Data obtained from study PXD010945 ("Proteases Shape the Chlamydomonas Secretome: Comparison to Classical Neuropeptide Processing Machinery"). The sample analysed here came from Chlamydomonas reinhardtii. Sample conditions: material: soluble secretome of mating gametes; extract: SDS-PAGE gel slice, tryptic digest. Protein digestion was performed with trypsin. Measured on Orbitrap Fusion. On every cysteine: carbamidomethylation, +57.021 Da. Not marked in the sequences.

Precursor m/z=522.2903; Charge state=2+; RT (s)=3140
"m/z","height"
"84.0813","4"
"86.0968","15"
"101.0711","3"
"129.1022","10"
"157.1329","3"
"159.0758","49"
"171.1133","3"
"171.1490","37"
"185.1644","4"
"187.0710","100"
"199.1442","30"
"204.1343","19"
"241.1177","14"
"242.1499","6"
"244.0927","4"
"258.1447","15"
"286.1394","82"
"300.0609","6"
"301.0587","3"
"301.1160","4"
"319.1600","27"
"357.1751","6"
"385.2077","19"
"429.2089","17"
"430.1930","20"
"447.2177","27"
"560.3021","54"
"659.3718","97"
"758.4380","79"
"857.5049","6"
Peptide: DAVVVIQDGK
Certainty: confident
Also possible: none found
Modified residues: none
Precursor error: +0.2 ppm
Explained intensity: 96%
Cleavages seen: 7 of 9
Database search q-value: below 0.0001
From protein: Guanine deaminase (CHLRE_03g145267v5, A0A2K3DVB1)
Taxon: Chlamydomonas reinhardtii
Neutral mass: 1042.566 Da
Residues whose order the peaks leave open: D1-A2, G9-K10
Peak identities:
mz,ion
204.13,y2
319.16,y3
447.22,y4
560.30,y5
659.37,y6
758.44,y7
857.50,y8
187.07,b2
286.14,b3
385.21,b4
129.10,y1-H2O
429.21,y4-H2O
430.19,y4-NH3
159.08,a2
258.14,a3
171.11,AV internal
171.15,VV-CO internal
199.14,VV internal
242.15,IQ internal
244.09,QD internal
301.12,QDG internal
357.18,IQD internal
84.08,K-NH3 immonium
86.10,L/I immonium
101.07,Q immonium